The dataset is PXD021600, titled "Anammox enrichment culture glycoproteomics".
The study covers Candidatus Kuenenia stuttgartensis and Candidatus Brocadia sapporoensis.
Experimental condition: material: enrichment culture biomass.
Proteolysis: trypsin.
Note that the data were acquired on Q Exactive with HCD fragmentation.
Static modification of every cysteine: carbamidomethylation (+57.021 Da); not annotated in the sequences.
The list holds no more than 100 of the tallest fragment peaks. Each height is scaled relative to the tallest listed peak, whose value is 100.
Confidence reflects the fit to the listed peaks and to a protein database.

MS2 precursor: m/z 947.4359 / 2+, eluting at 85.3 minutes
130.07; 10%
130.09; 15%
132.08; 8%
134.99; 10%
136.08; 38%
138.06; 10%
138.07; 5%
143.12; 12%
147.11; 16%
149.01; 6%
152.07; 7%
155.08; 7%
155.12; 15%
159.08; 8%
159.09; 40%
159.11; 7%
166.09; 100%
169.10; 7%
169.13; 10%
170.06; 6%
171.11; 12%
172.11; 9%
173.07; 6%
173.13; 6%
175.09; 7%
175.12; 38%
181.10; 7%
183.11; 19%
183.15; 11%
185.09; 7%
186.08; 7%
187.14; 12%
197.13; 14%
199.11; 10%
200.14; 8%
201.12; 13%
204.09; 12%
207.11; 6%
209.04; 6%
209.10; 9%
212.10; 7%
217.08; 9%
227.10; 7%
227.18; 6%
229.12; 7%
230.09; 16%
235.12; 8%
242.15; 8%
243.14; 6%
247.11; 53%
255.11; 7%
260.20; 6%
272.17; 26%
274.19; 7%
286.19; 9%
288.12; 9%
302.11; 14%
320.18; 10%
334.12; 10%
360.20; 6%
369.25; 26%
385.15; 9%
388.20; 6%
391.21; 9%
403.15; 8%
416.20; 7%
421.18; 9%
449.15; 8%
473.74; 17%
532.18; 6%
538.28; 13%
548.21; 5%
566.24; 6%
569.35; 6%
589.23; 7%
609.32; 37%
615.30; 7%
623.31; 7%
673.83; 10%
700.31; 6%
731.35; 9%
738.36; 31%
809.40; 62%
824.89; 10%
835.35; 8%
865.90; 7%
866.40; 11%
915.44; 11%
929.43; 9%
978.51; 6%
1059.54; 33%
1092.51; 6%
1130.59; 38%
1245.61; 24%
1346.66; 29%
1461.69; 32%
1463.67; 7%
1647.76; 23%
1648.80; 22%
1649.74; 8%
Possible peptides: {"VM(ox)WDTDAIHAEAFAMR(me)": "70%"}
Measured neutral mass: 1892.857 Da
What each peak is: Imm-W 159.09, y1-NH3+ 172.11, b2-CH4SO+ 183.11, b2+ 247.11, internal TDA 288.12, y2+ 320.18, y3+ 391.21, internal M(ox)WD 449.15, y8++ 473.74, y4+ 538.28, b4+ 548.21, y5+ 609.32, y11++ 623.31, y12++ 673.83, y13++ 731.35, y6+ 738.36, y7+ 809.40, precursor-CH4SO++ 915.44, y8-NH3+ 929.43, y9+ 1059.54, b10-CH4SO+ 1092.51, y10+ 1130.59, y11+ 1245.61, y12+ 1346.66, y13+ 1461.69, y14+ 1647.76